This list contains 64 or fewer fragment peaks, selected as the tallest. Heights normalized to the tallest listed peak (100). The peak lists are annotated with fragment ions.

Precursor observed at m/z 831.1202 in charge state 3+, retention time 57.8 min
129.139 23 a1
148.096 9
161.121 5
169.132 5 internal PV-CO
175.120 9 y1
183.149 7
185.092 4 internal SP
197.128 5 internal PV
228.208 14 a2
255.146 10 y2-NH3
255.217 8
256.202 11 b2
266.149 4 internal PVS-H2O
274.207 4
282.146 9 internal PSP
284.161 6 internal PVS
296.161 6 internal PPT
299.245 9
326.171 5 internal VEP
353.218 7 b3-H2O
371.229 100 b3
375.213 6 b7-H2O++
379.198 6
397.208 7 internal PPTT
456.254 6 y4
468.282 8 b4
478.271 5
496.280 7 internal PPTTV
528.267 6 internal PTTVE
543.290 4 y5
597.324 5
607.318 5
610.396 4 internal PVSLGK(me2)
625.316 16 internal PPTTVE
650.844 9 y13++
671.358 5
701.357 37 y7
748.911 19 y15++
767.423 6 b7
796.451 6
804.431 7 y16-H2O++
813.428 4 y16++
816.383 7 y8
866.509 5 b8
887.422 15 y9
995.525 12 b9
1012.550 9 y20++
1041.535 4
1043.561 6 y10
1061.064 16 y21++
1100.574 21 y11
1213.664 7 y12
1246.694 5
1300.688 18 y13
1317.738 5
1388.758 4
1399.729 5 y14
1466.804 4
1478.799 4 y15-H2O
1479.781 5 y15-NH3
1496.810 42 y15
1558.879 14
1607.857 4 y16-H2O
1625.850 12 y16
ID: K(me2)VDPPTTVEPVSLGK(me2)ADSASPSPR (75%); else (me2)-KVDPPTTVEPVSLGK(me2)ADSASPSPR (10%)
Same sequence; the site is what is uncertain.
Protein match: G protein-regulated inducer of neurite outgrowth 1 (Gprin1, Q3UNH4); Position in protein: 601-624; Measured neutral mass: 2490.339 Da

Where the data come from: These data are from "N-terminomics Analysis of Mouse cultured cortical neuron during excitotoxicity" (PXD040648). Source organism: Mus musculus. Experimental condition: strain: C57BL/6; material: primary cortical neurons (embryonic, 7 days in vitro); medium: neurobasal medium with B27; extract: N-terminal peptide enrichment (TAILS); fraction: fraction 2. Digestion enzyme: trypsin. Which instrument and fragmentation? LTQ Orbitrap and HCD.